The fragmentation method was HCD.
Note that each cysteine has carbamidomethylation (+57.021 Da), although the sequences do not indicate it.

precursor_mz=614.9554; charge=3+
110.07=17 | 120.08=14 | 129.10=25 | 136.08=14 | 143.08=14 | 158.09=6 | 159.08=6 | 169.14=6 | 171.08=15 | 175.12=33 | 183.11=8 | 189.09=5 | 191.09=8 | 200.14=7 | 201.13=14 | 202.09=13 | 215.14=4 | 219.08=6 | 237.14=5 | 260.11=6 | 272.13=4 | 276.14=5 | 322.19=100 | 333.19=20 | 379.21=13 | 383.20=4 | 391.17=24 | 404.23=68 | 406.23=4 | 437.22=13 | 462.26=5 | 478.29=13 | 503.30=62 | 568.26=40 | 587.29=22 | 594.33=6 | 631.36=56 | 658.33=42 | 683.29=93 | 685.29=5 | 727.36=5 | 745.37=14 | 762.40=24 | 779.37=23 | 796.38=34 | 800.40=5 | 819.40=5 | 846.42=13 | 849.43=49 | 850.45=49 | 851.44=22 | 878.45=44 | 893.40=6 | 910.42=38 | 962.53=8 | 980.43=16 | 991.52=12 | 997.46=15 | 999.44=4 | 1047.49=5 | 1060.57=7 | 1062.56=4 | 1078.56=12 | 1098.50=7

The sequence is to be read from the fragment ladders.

In neutral form, the 3+ precursor at m/z 614.9554 has a mass of 1841.844 Da.

y ladder (C-terminus first), start = water + proton (19.018):
y1 175.12: +156.10 = R
y2 322.19: +147.07 = F
y3 437.22: +115.03 = D
y4 568.26: +131.04 = M
y5 683.29: +115.03 = D
y6 796.38: +113.09 = L/I
y7 910.42: +114.04 = N
y8 997.46: +87.04 = S
y9 1098.50: +101.04 = T
Remainder from the last y ion to MH+: 744.35 = residues not identified by this step

b series read N-terminus first; origin at a proton (1.007):
b2 276.14: +275.13 = a gap consistent with F + Q, or K + M(+15.99)
b3 391.17: +115.03 = D
b5 587.29: +196.12 = a gap consistent with P + V
b6 658.33: +71.04 = A
b7 745.37: +87.04 = S
b8 846.42: +101.05 = T
b10 1047.49: +201.07 = a gap consistent with N + S

These singly charged ions give only part of the sequence: {275.13}D{196.12}ASTSNLDMDFR. Any L could be I.

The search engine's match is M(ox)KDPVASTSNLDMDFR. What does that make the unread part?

The gap of 275.13 is M(ox)K, calculated 275.130.
The gap of 196.12 is PV, calculated 196.121.
The peptide's calculated mass is 1841.829 Da.

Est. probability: 99%
Explained peaks: y(2) (322.19), y(5) (683.29), b(6) (658.33), y(4) (568.26), y(7) (910.42), y(6) (796.38), y(1) (175.12), b(3) (391.17), b(5) (587.29), y(8)-NH3 (980.43), int(ST-H2O) (171.08), y(8) (997.46), immonium F (120.08), b(7) (745.37), y(3) (437.22), b(8) (846.42), int(SN) (202.09), y(9) (1098.50), y(1)-NH3 (158.09), y(7)-NH3 (893.40), int(AS) (159.08), b(10) (1047.49), b(2) (276.14), b(7)-H2O (727.36), int(ST) (189.09), int(DPVA) (383.20)